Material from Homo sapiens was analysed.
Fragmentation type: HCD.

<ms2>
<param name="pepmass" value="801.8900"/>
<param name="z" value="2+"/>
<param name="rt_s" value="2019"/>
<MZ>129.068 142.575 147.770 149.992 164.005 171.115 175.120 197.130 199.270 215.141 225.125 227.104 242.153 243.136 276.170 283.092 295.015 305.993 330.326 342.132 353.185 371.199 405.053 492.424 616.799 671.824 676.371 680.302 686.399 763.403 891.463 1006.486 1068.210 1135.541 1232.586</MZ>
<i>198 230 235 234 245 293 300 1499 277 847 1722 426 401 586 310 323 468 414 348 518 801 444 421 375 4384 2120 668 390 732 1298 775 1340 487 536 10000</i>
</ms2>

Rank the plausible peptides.
EIQPEDQSASEITR (99%)

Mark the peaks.
y1 (175.120), y2 (276.170), y6 (676.371), y7 (763.403), y8 (891.463), y9 (1006.486), y10 (1135.541), y11 (1232.586), y11++ (616.799), b2 (243.136), b3 (371.199), y12-H2O++ (671.824), b2-H2O (225.125), b3-H2O (353.185), a2 (215.141), int. PE (227.104), int. IQ (242.153), int. PED (342.132)

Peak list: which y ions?
y1, y2, y6, y7, y8, y9, y10 and y11.

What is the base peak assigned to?
That's y11 at m/z 1232.586, in other words the last 11 residues (PEDQSASEITR), charge 1+.